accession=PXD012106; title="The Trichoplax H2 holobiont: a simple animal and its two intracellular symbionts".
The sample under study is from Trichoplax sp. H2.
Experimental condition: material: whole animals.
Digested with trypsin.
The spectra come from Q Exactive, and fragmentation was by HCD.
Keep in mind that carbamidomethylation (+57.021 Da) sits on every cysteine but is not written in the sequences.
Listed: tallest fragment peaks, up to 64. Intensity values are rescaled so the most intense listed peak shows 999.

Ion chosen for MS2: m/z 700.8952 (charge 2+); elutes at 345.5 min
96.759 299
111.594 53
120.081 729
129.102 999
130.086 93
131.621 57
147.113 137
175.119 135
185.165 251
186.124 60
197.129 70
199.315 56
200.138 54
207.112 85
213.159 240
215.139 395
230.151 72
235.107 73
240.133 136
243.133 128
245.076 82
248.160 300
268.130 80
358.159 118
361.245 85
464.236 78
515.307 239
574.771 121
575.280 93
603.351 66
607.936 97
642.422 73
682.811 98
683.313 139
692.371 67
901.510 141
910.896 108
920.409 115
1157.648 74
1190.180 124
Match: ELEKVCAPIITK [0.99]
PTMs: only the fixed ones
Molecular formula: C62H109N15O19S
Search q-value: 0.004
Protein match: Heat shock cognate protein 70 (TRIADDRAFT_38294, B3S8M5)
Neutral mass: 1399.776 Da
Stretches of unproven order: E1-L2, V5-C6, A7-P8
Peak labels:
- 147.11: y1
- 248.16: y2
- 361.25: y3
- 642.42: y6
- 901.51: y8
- 515.31: y9²⁺
- 243.13: b2
- 464.24: b8²⁺
- 129.10: y1-H2O
- 130.09: y1-NH3
- 230.15: y2-H2O
- 215.14: a2
- 692.37: precursor-NH3²⁺